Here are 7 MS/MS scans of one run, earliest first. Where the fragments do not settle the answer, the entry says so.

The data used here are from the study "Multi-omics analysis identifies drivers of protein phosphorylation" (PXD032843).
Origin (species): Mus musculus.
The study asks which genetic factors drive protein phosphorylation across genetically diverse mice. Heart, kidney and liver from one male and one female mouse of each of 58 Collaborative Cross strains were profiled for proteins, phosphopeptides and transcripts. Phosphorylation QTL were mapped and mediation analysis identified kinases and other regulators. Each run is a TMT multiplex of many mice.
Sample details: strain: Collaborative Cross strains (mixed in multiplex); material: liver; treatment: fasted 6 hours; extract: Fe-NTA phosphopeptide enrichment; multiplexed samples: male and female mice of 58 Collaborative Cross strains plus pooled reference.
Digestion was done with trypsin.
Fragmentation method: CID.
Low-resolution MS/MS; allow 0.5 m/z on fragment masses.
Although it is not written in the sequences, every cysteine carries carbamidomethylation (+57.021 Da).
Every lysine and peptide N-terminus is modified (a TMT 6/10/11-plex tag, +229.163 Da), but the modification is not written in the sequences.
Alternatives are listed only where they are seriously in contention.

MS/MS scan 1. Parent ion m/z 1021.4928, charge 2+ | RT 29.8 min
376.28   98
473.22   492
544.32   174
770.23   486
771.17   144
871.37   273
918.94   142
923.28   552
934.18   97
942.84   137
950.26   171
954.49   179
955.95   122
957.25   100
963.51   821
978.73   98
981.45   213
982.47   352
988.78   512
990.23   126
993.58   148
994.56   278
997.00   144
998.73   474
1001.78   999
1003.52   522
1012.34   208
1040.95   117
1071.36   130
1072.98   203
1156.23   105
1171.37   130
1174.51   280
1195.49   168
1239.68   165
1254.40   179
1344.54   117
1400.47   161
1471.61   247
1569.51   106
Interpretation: TAS[+79.9663]EGSEAETPEAPK - tentative / T[+79.9663]ASEGSEAETPEAPK - speculative / TASEGS[+79.9663]EAETPEAPK - speculative
Same sequence; the site is what is uncertain.
Source protein: La-related protein 7 (Larp7, Q05CL8)
Residues: 251-265
Organism: Mus musculus
Fragment assignments (top candidate):
376.28   98 y1
473.22   492 y2
544.32   174 y3
770.23   486 y5
771.17   144 y5+i
871.37   273 y6
918.94   142 none
923.28   552 none
934.18   97 none
942.84   137 none
950.26   171 none
954.49   179 none
955.95   122 none
957.25   100 none
963.51   821 none
978.73   98 none
981.45   213 none
982.47   352 none
988.78   512 none
990.23   126 none
993.58   148 none
994.56   278 none
997.00   144 none
998.73   474 none
1001.78   999 none
1003.52   522 none
1012.34   208 p-18^2
1040.95   117 none
1071.36   130 y8
1072.98   203 none
1156.23   105 none
1171.37   130 b9
1174.51   280 b10-98
1195.49   168 none
1239.68   165 none
1254.40   179 b10-18
1344.54   117 y11
1400.47   161 b12-98
1471.61   247 b13-98
1569.51   106 b13

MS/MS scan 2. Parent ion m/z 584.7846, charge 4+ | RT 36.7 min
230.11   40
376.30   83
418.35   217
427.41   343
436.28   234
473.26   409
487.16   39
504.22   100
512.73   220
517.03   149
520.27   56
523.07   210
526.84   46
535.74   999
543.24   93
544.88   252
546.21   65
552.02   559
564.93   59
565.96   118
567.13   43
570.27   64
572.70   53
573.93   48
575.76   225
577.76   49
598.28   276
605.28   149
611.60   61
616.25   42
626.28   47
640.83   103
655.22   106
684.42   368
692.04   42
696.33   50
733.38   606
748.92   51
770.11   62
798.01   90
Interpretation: S[+79.9663]EDELRPDVDEHTQK - firm
PTMs: phosphorylation on S1
Source protein: RalBP1-associated Eps domain-containing protein 1 (Reps1, O54916)
Residues: 708-722
Organism: Mus musculus
Order not shown by the fragments: S1-D3, L5-D8, V9-D10
Fragment assignments:
230.11   40 none
376.30   83 y1
418.35   217 none
427.41   343 none
436.28   234 y5^2
473.26   409 none
487.16   39 y2-17
504.22   100 y2
512.73   220 none
517.03   149 none
520.27   56 none
523.07   210 y11^3
526.84   46 none
535.74   999 none
543.24   93 y7^2 or b3-98
544.88   252 none
546.21   65 none
552.02   559 none
564.93   59 none
565.96   118 y12^3
567.13   43 none
570.27   64 none
572.70   53 none
573.93   48 none
575.76   225 none
577.76   49 none
598.28   276 none
605.28   149 y3
611.60   61 none
616.25   42 none
626.28   47 b8^2
640.83   103 none
655.22   106 none
684.42   368 b10-98^2
692.04   42 none
696.33   50 none
733.38   606 b10^2
748.92   51 b11-98^2
770.11   62 b4
798.01   90 b11^2

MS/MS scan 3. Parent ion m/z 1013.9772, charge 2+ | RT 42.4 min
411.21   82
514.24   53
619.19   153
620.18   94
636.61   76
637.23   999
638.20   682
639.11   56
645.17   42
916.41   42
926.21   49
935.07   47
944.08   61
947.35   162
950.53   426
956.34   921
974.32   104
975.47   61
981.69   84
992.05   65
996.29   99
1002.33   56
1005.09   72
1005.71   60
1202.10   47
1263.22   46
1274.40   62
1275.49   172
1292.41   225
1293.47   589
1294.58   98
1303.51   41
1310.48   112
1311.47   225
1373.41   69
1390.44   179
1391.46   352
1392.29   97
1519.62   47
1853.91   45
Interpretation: QSS[+79.9663]LTFQSSDPEHVR - speculative / QSSLT[+79.9663]FQSSDPEHVR - speculative / QS[+79.9663]SLTFQSSDPEHVR - speculative
Same sequence; the site is what is uncertain.
Source protein: Cordon-bleu protein-like 1 (Cobll1, Q3UMF0)
Residues: 1213-1227
Organism: Mus musculus
Fragment assignments (top candidate):
411.21   82 y3
514.24   53 b3-98
619.19   153 y5-18
620.18   94 none
636.61   76 none
637.23   999 y5
638.20   682 none
639.11   56 none
645.17   42 none
916.41   42 none
926.21   49 y8
935.07   47 none
944.08   61 none
947.35   162 none
950.53   426 none
956.34   921 b6-17
974.32   104 none
975.47   61 none
981.69   84 none
992.05   65 none
996.29   99 none
1002.33   56 none
1005.09   72 p-18^2
1005.71   60 p-17^2
1202.10   47 none
1263.22   46 none
1274.40   62 none
1275.49   172 b9
1292.41   225 b10-98
1293.47   589 none
1294.58   98 none
1303.51   41 none
1310.48   112 none
1311.47   225 none
1373.41   69 b10-17
1390.44   179 b10
1391.46   352 none
1392.29   97 none
1519.62   47 none
1853.91   45 none

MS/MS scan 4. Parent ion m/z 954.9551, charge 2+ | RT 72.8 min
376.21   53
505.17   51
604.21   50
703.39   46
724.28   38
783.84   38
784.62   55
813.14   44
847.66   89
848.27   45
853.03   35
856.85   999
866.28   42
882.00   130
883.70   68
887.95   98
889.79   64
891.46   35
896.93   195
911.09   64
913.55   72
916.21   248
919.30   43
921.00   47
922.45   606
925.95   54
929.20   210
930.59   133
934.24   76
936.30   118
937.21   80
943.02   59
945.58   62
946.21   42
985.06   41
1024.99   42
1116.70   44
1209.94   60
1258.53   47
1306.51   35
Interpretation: S[+79.9663]SSELS[+79.9663]PEVVEK - tentative / SS[+79.9663]SELS[+79.9663]PEVVEK - speculative / SSS[+79.9663]ELS[+79.9663]PEVVEK - speculative
Same sequence; the site is what is uncertain.
Source protein: Serine/arginine repetitive matrix protein 2 (Srrm2, Q8BTI8)
Residues: 1338-1349
Organism: Mus musculus
Fragment assignments (top candidate):
376.21   53 y1
505.17   51 y2
604.21   50 y3
703.39   46 y4
724.28   38 none
783.84   38 none
784.62   55 none
813.14   44 b5
847.66   89 none
848.27   45 none
853.03   35 none
856.85   999 none
866.28   42 none
882.00   130 none
883.70   68 none
887.95   98 none
889.79   64 none
891.46   35 none
896.93   195 none
911.09   64 none
913.55   72 none
916.21   248 none
919.30   43 none
921.00   47 none
922.45   606 none
925.95   54 none
929.20   210 y6
930.59   133 none
934.24   76 none
936.30   118 none
937.21   80 none
943.02   59 none
945.58   62 none
946.21   42 none
985.06   41 none
1024.99   42 none
1116.70   44 none
1209.94   60 none
1258.53   47 none
1306.51   35 b10-98

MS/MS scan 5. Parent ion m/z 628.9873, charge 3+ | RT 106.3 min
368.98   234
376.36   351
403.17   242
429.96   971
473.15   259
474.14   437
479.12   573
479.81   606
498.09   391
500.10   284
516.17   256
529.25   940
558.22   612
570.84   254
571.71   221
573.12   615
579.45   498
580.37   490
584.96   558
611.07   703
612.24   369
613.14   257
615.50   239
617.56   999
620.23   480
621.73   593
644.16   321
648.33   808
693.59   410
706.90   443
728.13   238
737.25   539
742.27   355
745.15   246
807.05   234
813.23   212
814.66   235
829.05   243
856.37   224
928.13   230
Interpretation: AMGAAQVVVTDLSAS[+79.9663]R - tentative / AMGAAQVVVTDLS[+79.9663]ASR - speculative / AMGAAQVVVT[+79.9663]DLSASR - speculative
Same sequence; the site is what is uncertain.
Source protein: Sorbitol dehydrogenase (Sord, Q64442)
Residues: 194-209
Organism: Mus musculus
Fragment assignments (top candidate):
368.98   234 none
376.36   351 none
403.17   242 none
429.96   971 none
473.15   259 none
474.14   437 none
479.12   573 b8^2
479.81   606 none
498.09   391 none
500.10   284 y4
516.17   256 none
529.25   940 b9^2
558.22   612 none
570.84   254 none
571.71   221 none
573.12   615 none
579.45   498 b10^2
580.37   490 none
584.96   558 none
611.07   703 none
612.24   369 none
613.14   257 none
615.50   239 none
617.56   999 none
620.23   480 none
621.73   593 none
644.16   321 none
648.33   808 none
693.59   410 b12^2
706.90   443 none
728.13   238 y6 or b13-18^2
737.25   539 b13^2
742.27   355 none
745.15   246 none
807.05   234 b15-98^2
813.23   212 none
814.66   235 none
829.05   243 none
856.37   224 b15^2
928.13   230 none

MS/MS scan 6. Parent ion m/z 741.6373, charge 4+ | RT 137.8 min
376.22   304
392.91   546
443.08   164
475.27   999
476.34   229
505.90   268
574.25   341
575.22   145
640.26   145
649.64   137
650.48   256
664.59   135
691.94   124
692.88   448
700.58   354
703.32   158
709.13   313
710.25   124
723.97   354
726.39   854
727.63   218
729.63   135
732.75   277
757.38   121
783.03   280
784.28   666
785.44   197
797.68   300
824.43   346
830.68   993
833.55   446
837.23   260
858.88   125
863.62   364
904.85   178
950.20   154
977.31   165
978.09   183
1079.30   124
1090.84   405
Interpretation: GGS[+79.9663]VQVLEDQELTCQPEPLVVK - firm
PTMs: phosphorylation on S3
Order not shown by the fragments: G1-V6, D9-E11, C14-Q15, P16-E17, P18-L19
Fragment assignments:
376.22   304 y1
392.91   546 y5^2
443.08   164 none
475.27   999 y2
476.34   229 y2+i
505.90   268 y7^2
574.25   341 y3
575.22   145 y3+i
640.26   145 b5-98
649.64   137 y9^2
650.48   256 none
664.59   135 none
691.94   124 none
692.88   448 none
700.58   354 y10^2
703.32   158 none
709.13   313 none
710.25   124 none
723.97   354 none
726.39   854 b11^2
727.63   218 none
729.63   135 none
732.75   277 none
757.38   121 y11^2
783.03   280 b12^2
784.28   666 y5
785.44   197 y5+i
797.68   300 none
824.43   346 b13-18^2
830.68   993 none
833.55   446 b13^2
837.23   260 b6
858.88   125 none
863.62   364 none
904.85   178 none
950.20   154 b7
977.31   165 b15^2 or b16-98^2
978.09   183 none
1079.30   124 b8
1090.84   405 b17^2

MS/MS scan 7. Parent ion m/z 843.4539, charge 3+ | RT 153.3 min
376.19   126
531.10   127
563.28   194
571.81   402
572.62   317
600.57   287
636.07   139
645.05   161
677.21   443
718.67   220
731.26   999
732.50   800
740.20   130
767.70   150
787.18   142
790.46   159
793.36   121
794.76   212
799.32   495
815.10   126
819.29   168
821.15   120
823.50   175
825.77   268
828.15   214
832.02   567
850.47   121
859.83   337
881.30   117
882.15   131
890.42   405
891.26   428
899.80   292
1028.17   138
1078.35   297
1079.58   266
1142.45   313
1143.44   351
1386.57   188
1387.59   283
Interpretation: LVGT[+79.9663]PNPSTPLPNTVPQFIAR - fair / LVGTPNPST[+79.9663]PLPNTVPQFIAR - speculative / LVGTPNPS[+79.9663]TPLPNTVPQFIAR - speculative
Same sequence; the site is what is uncertain.
Source protein: RNA-binding protein with multiple splicing (Rbpms, Q9WVB0)
Residues: 110-130
Organism: Mus musculus
Fragment assignments (top candidate):
376.19   126 none
531.10   127 none
563.28   194 none
571.81   402 y10^2
572.62   317 none
600.57   287 none
636.07   139 none
645.05   161 b11-98^2
677.21   443 y12^2
718.67   220 none
731.26   999 y6
732.50   800 none
740.20   130 none
767.70   150 none
787.18   142 none
790.46   159 b13-18^2
793.36   121 b6-98
794.76   212 none
799.32   495 b13^2
815.10   126 none
819.29   168 y15^2
821.15   120 none
823.50   175 none
825.77   268 none
828.15   214 none
832.02   567 none
850.47   121 none
859.83   337 none
881.30   117 none
882.15   131 none
890.42   405 b7-98 or b15-18^2
891.26   428 b6
899.80   292 b15^2
1028.17   138 none
1078.35   297 b9-98
1079.58   266 none
1142.45   313 y10
1143.44   351 none
1386.57   188 b11
1387.59   283 none